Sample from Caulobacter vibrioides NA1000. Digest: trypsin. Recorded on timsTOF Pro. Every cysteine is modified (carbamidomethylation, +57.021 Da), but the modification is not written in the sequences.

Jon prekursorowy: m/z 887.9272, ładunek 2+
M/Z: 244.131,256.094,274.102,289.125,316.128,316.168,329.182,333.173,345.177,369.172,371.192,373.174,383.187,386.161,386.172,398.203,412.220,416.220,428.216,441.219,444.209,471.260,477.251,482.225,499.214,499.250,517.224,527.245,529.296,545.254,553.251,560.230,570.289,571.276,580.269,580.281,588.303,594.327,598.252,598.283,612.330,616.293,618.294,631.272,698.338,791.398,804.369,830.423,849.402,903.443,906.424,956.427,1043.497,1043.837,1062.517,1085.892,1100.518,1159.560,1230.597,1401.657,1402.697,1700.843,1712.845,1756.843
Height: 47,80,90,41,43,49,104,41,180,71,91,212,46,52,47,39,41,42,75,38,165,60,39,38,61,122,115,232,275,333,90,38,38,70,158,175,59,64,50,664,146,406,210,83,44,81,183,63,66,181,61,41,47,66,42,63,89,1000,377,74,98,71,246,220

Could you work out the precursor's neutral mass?
With 1.00728 as the proton mass, (m/z − 1.00728) × 2 = 1773.840 Da.

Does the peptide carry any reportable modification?
No, none to report.

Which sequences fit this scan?
DTGVATAPGVDFDPVEGK - very strong, 99%

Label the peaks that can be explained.
333.173 -> y3 | 529.296 -> y5 | 791.398 -> y7 | 906.424 -> y8 | 1062.517 -> y10 | 1159.560 -> y11 | 580.281 -> y11^2+ | 1230.597 -> y12 | 1402.697 -> y14 | 830.423 -> y17^2+ | 274.102 -> b3 | 373.174 -> b4 | 444.209 -> b5 | 545.254 -> b6 | 616.293 -> b7 | 571.276 -> y11-H2O^2+ | 256.094 -> b3-H2O | 527.245 -> b6-H2O | 598.283 -> b7-H2O | 345.177 -> a4 | 329.182 -> internal-TGVA | 631.272 -> internal-PGVDFD

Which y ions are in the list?
y3, y5, y7, y8, y10, y11, y12, y14 and y17.

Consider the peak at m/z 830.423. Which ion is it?
That's y17^2+ at m/z 830.423, in other words the last 17 residues (TGVATAPGVDFDPVEGK), charge 2+.